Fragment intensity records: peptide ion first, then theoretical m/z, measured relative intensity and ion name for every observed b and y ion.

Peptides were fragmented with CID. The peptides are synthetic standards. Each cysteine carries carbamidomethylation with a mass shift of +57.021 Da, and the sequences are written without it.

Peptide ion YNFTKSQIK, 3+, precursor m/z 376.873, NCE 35
-----
130.602  20 (y2 2+)
147.113  70 (y1)
238.147  10 (y4 2+)
260.197  20 (y2)
278.114  140 (b2)
302.195  40 (y5 2+)
352.719  130 (y6 2+)
388.255  10 (y3)
425.182  190 (b3)
426.253  1000 (y7 2+)
435.211  20 (b7 2+)
475.287  340 (y4)
483.274  480 (y8 2+)
491.753  20 (b8 2+)
526.230  10 (b4)
603.382  20 (y5)
704.430  20 (y6)
-----

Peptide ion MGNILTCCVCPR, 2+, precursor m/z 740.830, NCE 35
-----
272.172  140 (y2)
303.112  130 (b3)
416.196  130 (b4)
432.202  400 (y3)
529.280  170 (b5)
531.271  90 (y4)
533.236  20 (y8 2+)
589.778  20 (y9 2+)
630.328  70 (b6)
646.799  40 (y10 2+)
675.310  50 (y11 2+)
691.301  210 (y5)
790.359  40 (b7)
851.332  430 (y6)
950.389  20 (b8)
952.380  1000 (y7)
1049.458  140 (b9)
1065.464  760 (y8)
1178.548  50 (y9)
1209.488  170 (b10)
-----

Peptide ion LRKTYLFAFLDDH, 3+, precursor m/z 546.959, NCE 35
-----
270.192  71 (b2)
271.104  286 (y2)
323.645  71 (y5 2+)
331.703  36 (b5 2+)
359.164  71 (y6 2+)
386.131  179 (y3)
388.245  286 (b6 2+)
398.287  107 (b3)
432.698  107 (y7 2+)
461.779  464 (b7 2+)
489.240  179 (y8 2+)
497.298  679 (b8 2+)
499.215  536 (y4)
570.832  179 (b9 2+)
627.374  179 (b10 2+)
646.283  1000 (y5)
662.398  143 (b5)
685.343  929 (y11 2+)
717.320  786 (y6)
742.401  607 (b12 2+)
763.394  71 (y12 2+)
775.482  250 (b6)
864.389  357 (y7)
922.551  107 (b7)
993.588  71 (b8)
-----

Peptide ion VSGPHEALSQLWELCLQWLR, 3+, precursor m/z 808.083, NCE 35
-----
288.203  110 (y2)
438.231  30 (y6 2+)
439.722  20 (b9 2+)
474.282  530 (y3)
478.241  20 (b5)
494.773  50 (y7 2+)
503.751  30 (b10 2+)
559.295  10 (y8 2+)
560.293  70 (b11 2+)
602.341  380 (y4)
607.283  10 (b6)
652.334  80 (y9 2+)
653.333  160 (b12 2+)
678.321  20 (b7)
708.876  130 (y10 2+)
715.425  190 (y5)
717.854  390 (b13 2+)
772.906  20 (y11 2+)
774.396  450 (b14 2+)
791.405  70 (b8)
854.412  220 (b15 2+)
872.964  20 (y13 2+)
875.456  420 (y6)
878.437  20 (b9)
910.954  390 (b16 2+)
974.983  1000 (b17 2+)
988.540  270 (y7)
1006.495  50 (b10)
1068.023  490 (b18 2+)
1117.582  170 (y8)
1118.570  100 (y18 2+)
1119.579  160 (b11)
1124.565  770 (b19 2+)
1303.662  60 (y9)
1305.659  50 (b12)
1434.701  30 (b13)
1547.785  20 (b14)
-----

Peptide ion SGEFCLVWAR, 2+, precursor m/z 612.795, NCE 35
-----
175.119  10 (y1)
246.156  160 (y2)
274.103  110 (b3)
402.713  20 (y6 2+)
421.172  100 (b4)
432.235  1000 (y3)
476.247  100 (y7 2+)
531.304  370 (y4)
540.768  60 (y8 2+)
569.279  20 (y9 2+)
581.202  130 (b5)
644.388  260 (y5)
694.286  170 (b6)
793.355  560 (b7)
804.419  370 (y6)
951.487  310 (y7)
979.434  180 (b8)
1050.471  100 (b9)
-----

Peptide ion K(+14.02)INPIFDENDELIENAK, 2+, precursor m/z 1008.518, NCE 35
-----
332.193  130 (y3)
370.245  150 (b3)
461.235  260 (y4)
466.240  30 (y8 2+)
467.298  30 (b4)
486.263  30 (b8 2+)
574.320  240 (y5)
580.382  220 (b5)
600.798  70 (b10 2+)
665.320  130 (b11 2+)
687.404  230 (y6)
718.831  10 (y12 2+)
721.862  220 (b12 2+)
727.450  240 (b6)
775.373  20 (y13 2+)
778.404  80 (b13 2+)
816.446  580 (y7)
823.899  70 (y14 2+)
842.477  1000 (b7)
842.925  170 (b14 2+)
880.921  70 (y15 2+)
899.947  70 (b15 2+)
931.473  80 (y8)
935.465  770 (b16 2+)
937.463  40 (y16 2+)
971.520  270 (b8)
1045.516  170 (y9)
1085.563  150 (b9)
1174.559  850 (y10)
1200.589  720 (b10)
1289.586  390 (y11)
1329.632  380 (b11)
1436.654  480 (y12)
1442.716  590 (b12)
1549.738  60 (y13)
1555.800  770 (b13)
1646.791  600 (y14)
1684.843  480 (b14)
1760.834  230 (y15)
1798.886  120 (b15)
1869.923  70 (b16)
1873.918  80 (y16)
-----

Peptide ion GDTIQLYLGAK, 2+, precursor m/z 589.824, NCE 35
-----
218.150  20 (y2)
274.103  100 (b3)
275.171  180 (y3)
276.163  10 (y5 2+)
387.187  160 (b4)
388.255  190 (y4)
396.734  20 (y7 2+)
453.276  50 (y8 2+)
503.800  150 (y9 2+)
515.246  120 (b5)
551.319  360 (y5)
628.330  170 (b6)
664.403  430 (y6)
791.393  130 (b7)
792.461  1000 (y7)
904.477  220 (b8)
905.545  160 (y8)
961.499  50 (b9)
1006.593  30 (y9)
1032.536  180 (b10)
-----

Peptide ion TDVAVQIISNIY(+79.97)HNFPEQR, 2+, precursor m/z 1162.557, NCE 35
-----
387.187  50 (b4)
432.220  20 (y3)
486.256  140 (b5)
529.273  740 (y4)
614.314  100 (b6)
642.282  60 (y9 2+)
676.341  340 (y5)
699.304  80 (y10 2+)
727.398  180 (b7)
767.869  30 (b13 2+)
790.384  380 (y6)
799.362  60 (y12 2+)
824.890  10 (b14 2+)
840.483  150 (b8)
855.904  140 (y13 2+)
898.424  30 (b15 2+)
919.933  40 (y14 2+)
927.515  560 (b9)
946.951  40 (b16 2+)
969.467  360 (y15 2+)
1004.986  220 (y16 2+)
1011.472  50 (b17 2+)
1041.557  140 (b10)
1054.520  1000 (y17 2+)
1075.501  120 (b18 2+)
1112.033  430 (y18 2+)
1154.642  120 (b11)
1170.473  260 (y8)
1283.557  210 (y9)
1397.671  480 (b12)
1484.632  970 (y11)
1534.730  80 (b13)
1597.716  620 (y12)
1648.773  280 (b14)
1710.800  190 (y13)
1795.841  600 (b15)
1892.894  30 (b16)
1937.927  10 (y15)
-----

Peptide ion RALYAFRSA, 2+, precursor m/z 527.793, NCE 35
-----
177.087  49 (y2)
228.146  49 (b2)
341.230  73 (b3)
439.753  1000 (b7 2+)
449.743  122 (y8 2+)
480.257  73 (y4)
483.269  854 (b8 2+)
504.293  195 (b4)
551.294  73 (y5)
575.330  342 (b5)
714.357  122 (y6)
722.398  317 (b6)
827.441  219 (y7)
898.478  317 (y8)
-----

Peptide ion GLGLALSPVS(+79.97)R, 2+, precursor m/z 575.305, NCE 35
-----
171.113  130 (b2)
175.119  20 (y1)
228.134  80 (b3)
313.139  170 (y5 2+)
341.218  160 (b4)
342.117  70 (y2)
405.199  10 (y7 2+)
412.255  270 (b5)
441.186  200 (y3)
461.742  280 (y8 2+)
490.252  470 (y9 2+)
525.340  800 (b6)
538.238  310 (y4)
546.794  540 (y10 2+)
612.372  180 (b7)
625.271  1000 (y5)
709.424  340 (b8)
738.355  370 (y6)
808.493  50 (b9)
809.392  380 (y7)
922.476  20 (y8)
979.497  30 (y9)
-----

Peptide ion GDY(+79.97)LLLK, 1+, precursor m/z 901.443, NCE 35
-----
260.197  10 (y2)
373.281  120 (y3)
416.085  530 (b3)
486.365  80 (y4)
529.169  570 (b4)
642.253  1000 (b5)
729.395  790 (y5)
755.338  590 (b6)
844.422  30 (y6)
-----

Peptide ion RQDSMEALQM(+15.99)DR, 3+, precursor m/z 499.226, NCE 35
-----
175.119  50 (y1)
200.601  10 (b3 2+)
219.094  10 (y3 2+)
244.117  10 (b4 2+)
283.124  110 (y4 2+)
290.146  210 (y2)
309.637  20 (b5 2+)
339.666  210 (y5 2+)
374.158  130 (b6 2+)
375.184  290 (y6 2+)
409.677  500 (b7 2+)
437.181  350 (y3)
439.705  100 (y7 2+)
466.219  900 (b8 2+)
487.226  430 (b4)
530.248  290 (b9 2+)
548.742  20 (y9 2+)
565.240  1000 (y4)
603.766  280 (b10 2+)
606.255  10 (y10 2+)
618.266  110 (b5)
661.279  80 (b11 2+)
678.324  240 (y5)
747.309  170 (b6)
749.361  130 (y6)
818.346  480 (b7)
878.404  20 (y7)
931.430  50 (b8)
-----

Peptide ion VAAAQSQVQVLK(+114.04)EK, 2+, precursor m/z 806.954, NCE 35
-----
242.150  60 (b3)
276.155  90 (y2)
313.187  110 (b4)
441.246  170 (b5)
518.293  910 (y3)
528.278  100 (b6)
543.319  30 (y8 2+)
586.835  110 (y9 2+)
631.377  720 (y4)
650.865  140 (y10 2+)
656.336  220 (b7)
669.380  30 (b12 2+)
686.383  430 (y11 2+)
721.902  660 (y12 2+)
730.446  480 (y5)
733.902  110 (b13 2+)
755.405  330 (b8)
757.420  420 (y13 2+)
858.504  810 (y6)
883.463  230 (b9)
957.573  630 (y7)
982.532  450 (b10)
1085.631  330 (y8)
1095.616  380 (b11)
1172.663  1000 (y9)
1300.722  310 (y10)
1337.754  240 (b12)
1371.759  40 (y11)
1442.796  10 (y12)
1466.796  120 (b13)
-----